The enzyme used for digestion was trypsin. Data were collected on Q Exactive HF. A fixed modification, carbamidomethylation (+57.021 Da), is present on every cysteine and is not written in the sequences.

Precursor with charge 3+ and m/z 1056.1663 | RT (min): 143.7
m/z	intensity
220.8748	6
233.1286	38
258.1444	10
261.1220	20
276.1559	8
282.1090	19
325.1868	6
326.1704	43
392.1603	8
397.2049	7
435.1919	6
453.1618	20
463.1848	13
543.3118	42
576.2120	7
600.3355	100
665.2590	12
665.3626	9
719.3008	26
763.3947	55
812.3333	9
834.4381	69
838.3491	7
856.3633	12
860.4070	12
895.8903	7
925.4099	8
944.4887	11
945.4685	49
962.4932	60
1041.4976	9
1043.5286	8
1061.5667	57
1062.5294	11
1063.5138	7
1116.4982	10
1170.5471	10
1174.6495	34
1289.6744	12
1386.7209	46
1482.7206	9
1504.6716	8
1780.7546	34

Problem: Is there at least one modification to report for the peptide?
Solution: Nope.

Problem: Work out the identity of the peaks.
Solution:
  276.1559 y2 +EK
  543.3118 y5 +PGL
  600.3355 y6 +G
  763.3947 y7 +Y
  834.4381 y8 +A
  962.4932 y9 +Q
  1061.5667 y10 +V
  1174.6495 y11 +L
  1289.6744 y12 +D
  1386.7209 y13 +P
  1482.7206 y27²⁺
  463.1848 b4
  665.2590 b6 +MA
  812.3333 b7 +F
  925.4099 b8 +I
  1780.7546 b16
  258.1444 y2-H2O
  944.4887 y9-H2O
  945.4685 y9-NH3
  282.1090 b3-H2O
  576.2120 b5-H2O
  233.1286 internal PY-CO
  261.1220 internal PY
  325.1868 internal GPGL
  326.1704 internal PDL

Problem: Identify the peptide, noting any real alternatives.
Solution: {"DSPYMAFIHPATGDYNPDLVQAYGPGLEK": "99%"}

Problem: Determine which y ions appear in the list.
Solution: y2, y5, y6, y7, y8, y9, y10, y11, y12, y13 and y27.

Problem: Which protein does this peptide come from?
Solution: Filamin-B (Flnb, Q80X90), residues 629 to 657.